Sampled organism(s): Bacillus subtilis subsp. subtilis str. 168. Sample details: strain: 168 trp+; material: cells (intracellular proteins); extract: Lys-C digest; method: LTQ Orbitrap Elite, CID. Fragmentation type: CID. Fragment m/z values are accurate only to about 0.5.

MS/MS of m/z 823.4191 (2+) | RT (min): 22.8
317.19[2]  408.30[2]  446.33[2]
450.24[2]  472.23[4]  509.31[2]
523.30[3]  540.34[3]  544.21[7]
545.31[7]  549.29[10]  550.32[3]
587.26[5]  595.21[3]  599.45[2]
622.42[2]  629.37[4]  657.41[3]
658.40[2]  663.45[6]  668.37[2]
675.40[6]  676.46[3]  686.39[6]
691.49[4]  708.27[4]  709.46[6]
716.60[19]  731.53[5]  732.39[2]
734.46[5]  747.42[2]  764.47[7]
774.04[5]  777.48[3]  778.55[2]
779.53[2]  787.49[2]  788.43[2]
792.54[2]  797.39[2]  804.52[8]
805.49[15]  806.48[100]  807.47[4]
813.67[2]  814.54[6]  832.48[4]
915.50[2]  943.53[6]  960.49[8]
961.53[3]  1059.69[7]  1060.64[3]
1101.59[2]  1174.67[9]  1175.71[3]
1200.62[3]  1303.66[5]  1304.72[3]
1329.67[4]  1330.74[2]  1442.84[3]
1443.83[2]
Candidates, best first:
1) VDKEDVQTGEVEIGK 0.99
Intensity explained: 36%
Bond coverage: 12 of 14
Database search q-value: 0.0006
Protein's organism: Bacillus subtilis
Measured neutral mass: 1644.824 Da
Peak assignments: 317.19 is y3, 446.33 is y4, 545.31 is y5, 731.53 is y7, 832.48 is y8, 960.49 is y9, 1059.69 is y10, 1174.67 is y11, 1303.66 is y12, 716.60 is y13 2+, 774.04 is y14 2+, 472.23 is b4, 587.26 is b5, 686.39 is b6, 915.50 is b8, 1101.59 is b10, 1200.62 is b11, 1329.67 is b12, 1442.84 is b13, 657.41 is y6-NH3, 943.53 is y9-NH3, 668.37 is b6-H2O, 797.39 is b7-NH3, 732.39 is y7 isotope, 961.53 is y9 isotope, 1060.64 is y10 isotope, 1175.71 is y11 isotope, 1304.72 is y12 isotope, 1330.74 is b12 isotope, 1443.83 is b13 isotope